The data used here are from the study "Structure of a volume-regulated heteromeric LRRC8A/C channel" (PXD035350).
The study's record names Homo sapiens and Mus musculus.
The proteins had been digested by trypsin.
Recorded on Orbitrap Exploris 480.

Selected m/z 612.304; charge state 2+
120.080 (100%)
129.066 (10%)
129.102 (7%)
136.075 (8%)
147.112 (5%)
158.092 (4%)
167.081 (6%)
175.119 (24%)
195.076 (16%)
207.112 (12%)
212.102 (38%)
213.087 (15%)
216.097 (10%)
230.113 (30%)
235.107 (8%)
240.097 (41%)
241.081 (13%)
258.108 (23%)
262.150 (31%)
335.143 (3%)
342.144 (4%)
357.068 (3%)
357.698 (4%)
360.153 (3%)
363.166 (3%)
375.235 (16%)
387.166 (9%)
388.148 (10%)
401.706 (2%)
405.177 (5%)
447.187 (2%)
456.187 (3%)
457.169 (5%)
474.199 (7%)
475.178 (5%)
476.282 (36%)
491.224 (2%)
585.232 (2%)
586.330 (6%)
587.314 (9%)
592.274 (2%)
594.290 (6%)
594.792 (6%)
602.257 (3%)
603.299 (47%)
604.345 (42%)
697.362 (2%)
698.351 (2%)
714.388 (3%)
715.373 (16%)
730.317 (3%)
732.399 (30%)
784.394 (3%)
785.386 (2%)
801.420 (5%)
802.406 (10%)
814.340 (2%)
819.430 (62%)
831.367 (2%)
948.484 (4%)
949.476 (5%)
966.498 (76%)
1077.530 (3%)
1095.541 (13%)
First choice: QEFSQQTISR
Confidence: 99%
Chemical formula: C51H82N16O19
Calculated monoisotopic mass: 1222.5942 Da
Explained intensity: 82%
Measured neutral mass: 1222.593 Da
Cleavage: one end was not made by the enzyme
Order not shown by the fragments: none
Peak labels: 120.08 (immonium F); 158.09 (y1-NH3); 175.12 (y1); 207.11 (FS-CO internal); 216.10 (SQ internal); 230.11 (a2); 235.11 (FS internal); 240.10 (b2-H2O); 241.08 (b2-NH3); 258.11 (b2); 262.15 (y2); 357.70 (y6-H2O++); 363.17 (FSQ internal); 375.24 (y3); 387.17 (b3-H2O); 388.15 (b3-NH3); 401.71 (y7-NH3++); 405.18 (b3); 474.20 (b4-H2O); 475.18 (b4-NH3); 476.28 (y4); 491.22 (FSQQ internal); 586.33 (y5-H2O); 587.31 (y5-NH3); 602.26 (b5-H2O); 603.30 (prec-H2O++); 604.35 (y5); 714.39 (y6-H2O); 715.37 (y6-NH3); 730.32 (b6-H2O); 732.40 (y6); 801.42 (y7-H2O); 802.41 (y7-NH3); 819.43 (y7); 831.37 (b7-H2O); 948.48 (y8-H2O); 949.48 (y8-NH3); 966.50 (y8); 1077.53 (y9-H2O); 1095.54 (y9)